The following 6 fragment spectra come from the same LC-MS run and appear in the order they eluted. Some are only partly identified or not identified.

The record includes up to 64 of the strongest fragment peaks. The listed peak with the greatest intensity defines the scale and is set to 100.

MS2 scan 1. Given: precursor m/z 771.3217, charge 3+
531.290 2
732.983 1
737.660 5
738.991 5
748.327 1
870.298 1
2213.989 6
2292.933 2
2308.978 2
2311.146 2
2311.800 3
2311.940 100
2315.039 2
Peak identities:
y5	531.29
b7	870.30
prec	2311.94
Best hit: RDSS(+79.97)ESQLASTES(+79.97)DKPTTGR
Conf.: long shot
Next best: RDS(+79.97)SESQLASTES(+79.97)DKPTTGR [long shot]; RDSS(+79.97)ESQLAS(+79.97)TESDKPTTGR [long shot]; RDS(+79.97)SESQLAS(+79.97)TESDKPTTGR [long shot]
The peaks do not settle the modification site.
Precursor neutral mass: 2310.943 Da

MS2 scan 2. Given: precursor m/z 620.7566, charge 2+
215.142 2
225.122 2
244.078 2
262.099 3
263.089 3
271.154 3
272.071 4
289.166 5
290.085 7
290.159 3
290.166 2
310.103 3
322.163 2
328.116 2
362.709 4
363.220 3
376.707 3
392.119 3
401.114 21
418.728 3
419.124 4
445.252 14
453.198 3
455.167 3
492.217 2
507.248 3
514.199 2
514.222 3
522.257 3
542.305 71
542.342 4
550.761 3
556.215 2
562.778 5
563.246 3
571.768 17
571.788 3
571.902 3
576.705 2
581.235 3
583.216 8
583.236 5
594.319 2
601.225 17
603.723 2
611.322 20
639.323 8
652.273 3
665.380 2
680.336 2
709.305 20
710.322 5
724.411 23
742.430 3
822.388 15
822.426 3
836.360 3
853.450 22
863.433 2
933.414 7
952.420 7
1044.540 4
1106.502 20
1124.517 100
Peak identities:
y2 +NR	289.17
y4 +GV	445.25
y5 +P	542.31
y6 +S(+79.97)	709.31
y7 +L	822.39
b2 +EC(+57.02)	290.09
b3 +E	419.12
y2-H2O	271.15
y6-H3PO4	611.32
y7-H3PO4	724.41
y7-H3PO4^2	362.71
y8-H3PO4	853.45
y8-H2O	933.41
y9-H3PO4^2	507.25
b2-H2O	272.07
b3-H2O	401.11
b4-H2O	514.20
b5-H3PO4	601.23
prec-H3PO4^2	571.77
Best hit: EC(+57.02)ELS(+79.97)PGVNR
Conf.: near certain
Modified residues: carbamidomethylation on C2 and phosphorylation on S5
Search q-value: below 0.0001
Precursor neutral mass: 1239.499 Da

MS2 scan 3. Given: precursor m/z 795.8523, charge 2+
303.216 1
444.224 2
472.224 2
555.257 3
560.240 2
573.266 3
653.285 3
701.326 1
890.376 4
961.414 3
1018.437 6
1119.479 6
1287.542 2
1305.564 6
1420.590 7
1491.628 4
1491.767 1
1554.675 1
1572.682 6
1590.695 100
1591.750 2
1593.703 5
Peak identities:
y2 +KR	303.22
y6	890.38
y7 +A	961.41
y8 +G	1018.44
y9 +T	1119.48
y9^2	560.24
y10 +W	1305.56
y10^2	653.29
y11 +D	1420.59
y12 +A	1491.63
b4	472.22
b5 +T	573.27
b7 +GA	701.33
y10-H2O	1287.54
b5-H2O	555.26
a4	444.22
prec	1590.70
Best hit: VADWTGATY(+79.97)QDKR
Conf.: near certain
Modified residues: phosphorylation on Y9
Precursor neutral mass: 1589.690 Da

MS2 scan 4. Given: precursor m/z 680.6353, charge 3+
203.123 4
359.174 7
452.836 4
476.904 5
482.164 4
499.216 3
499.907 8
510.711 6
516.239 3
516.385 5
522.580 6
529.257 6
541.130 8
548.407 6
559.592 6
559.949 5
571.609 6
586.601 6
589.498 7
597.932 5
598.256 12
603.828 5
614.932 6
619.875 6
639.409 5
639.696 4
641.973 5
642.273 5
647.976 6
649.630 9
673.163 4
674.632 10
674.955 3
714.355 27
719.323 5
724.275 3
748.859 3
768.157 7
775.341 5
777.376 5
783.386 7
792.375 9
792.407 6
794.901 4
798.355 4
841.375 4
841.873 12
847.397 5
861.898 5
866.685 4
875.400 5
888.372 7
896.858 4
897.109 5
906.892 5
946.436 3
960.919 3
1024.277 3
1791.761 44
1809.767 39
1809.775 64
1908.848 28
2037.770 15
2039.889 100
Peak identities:
y6	847.40
y12^2	714.36
y14^2 +SS(+79.97)	841.38
y15 +Q	1809.78
y16 +V	1908.85
b3 +MVQ	359.17
y13-H3PO4^2	748.86
y14-H3PO4^2	792.38
y15-H2O	1791.76
a2	203.12
prec-H3PO4^3	647.98
prec-H2O^3	674.63
prec-NH3^3	674.96
prec	2039.89
int(VQSS(+79.97))	482.16
Best hit: MVQSS(+79.97)PPISGEDNKWER
Conf.: very likely
Modified residues: phosphorylation on S5
Precursor neutral mass: 2038.884 Da

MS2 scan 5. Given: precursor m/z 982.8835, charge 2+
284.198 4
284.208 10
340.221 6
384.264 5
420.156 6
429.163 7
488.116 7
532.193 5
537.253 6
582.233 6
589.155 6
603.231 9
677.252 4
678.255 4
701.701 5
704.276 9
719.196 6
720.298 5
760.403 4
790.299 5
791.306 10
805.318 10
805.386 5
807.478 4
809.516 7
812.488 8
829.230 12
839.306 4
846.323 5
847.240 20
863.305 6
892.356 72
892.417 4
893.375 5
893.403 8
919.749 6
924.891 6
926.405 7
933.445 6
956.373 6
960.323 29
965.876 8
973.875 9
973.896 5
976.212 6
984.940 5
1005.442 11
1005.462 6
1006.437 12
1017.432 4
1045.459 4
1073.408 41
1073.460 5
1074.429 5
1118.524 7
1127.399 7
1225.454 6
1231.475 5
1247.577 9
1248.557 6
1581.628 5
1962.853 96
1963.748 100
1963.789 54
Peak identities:
y3 +NY(+79.97)R	532.19
y4 +A	603.23
y5 +T	704.28
y6 +T	805.32
y7 +S	892.36
y8 +I	1005.44
y9 +L	1118.52
y10 +E	1247.58
b6	847.24
b7 +L	960.32
b8 +I	1073.41
b6-H2O	829.23
prec-H2O^2	973.88
y8 isotope	1006.44
Best hit: DY(+79.97)EETELISTTANY(+79.97)R
Conf.: near certain
Modified residues: phosphorylation on Y2 and phosphorylation on Y14
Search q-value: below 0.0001
Precursor neutral mass: 1963.752 Da

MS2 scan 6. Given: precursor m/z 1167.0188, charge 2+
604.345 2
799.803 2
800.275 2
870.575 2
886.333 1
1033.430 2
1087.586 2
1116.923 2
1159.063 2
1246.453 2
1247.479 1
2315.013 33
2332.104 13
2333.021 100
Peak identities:
y5	604.35
y10	1087.59
b6	800.28
b10	1246.45
b14-H2O^2	799.80
prec	2333.02
Best hit: EKPSY(+79.97)DTETDPSEGLMNVLK
Conf.: long shot
Next best: EKPS(+79.97)YDTETDPSEGLMNVLK [long shot]; EKPSYDTET(+79.97)DPSEGLMNVLK [long shot]
The peaks do not settle the modification site.
Precursor neutral mass: 2332.023 Da

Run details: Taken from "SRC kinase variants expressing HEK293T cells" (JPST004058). Taxonomy: Homo sapiens. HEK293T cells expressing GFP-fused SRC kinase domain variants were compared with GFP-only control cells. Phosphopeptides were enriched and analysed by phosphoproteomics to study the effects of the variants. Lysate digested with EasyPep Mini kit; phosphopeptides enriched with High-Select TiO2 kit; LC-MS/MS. Recorded for this sample: strain: HEK293T; material: cell lysate; extract: TiO2 phosphopeptide enrichment. Proteolytic enzyme: trypsin.